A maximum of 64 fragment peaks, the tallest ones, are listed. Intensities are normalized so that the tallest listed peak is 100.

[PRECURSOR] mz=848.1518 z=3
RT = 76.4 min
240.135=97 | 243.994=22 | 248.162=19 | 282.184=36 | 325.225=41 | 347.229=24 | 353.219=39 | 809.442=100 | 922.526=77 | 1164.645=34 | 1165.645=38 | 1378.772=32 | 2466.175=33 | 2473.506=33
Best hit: APAILDVIDKENVEIIGEYIVTK
Probability correct: 90%
Not ruled out: none
Formula: C116H192N26O37; Monoisotopic mass: 2541.3942 Da; Error: +15.5 ppm; Cleavages seen: 8 of 22; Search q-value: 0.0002; Neutral mass: 2541.434 Da
Fragment ions:
mz,ion
248.162,y2
347.229,y3
809.442,y7
922.526,y8
1164.645,y10
240.135,b3
353.219,b4
1165.645,b11
1378.772,b13
325.225,a4
282.184,internal PAI

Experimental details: The sample comes from Dictyostelium discoideum. Proteolysis was carried out with trypsin. Precursors were fragmented using HCD; instrument: Q Exactive.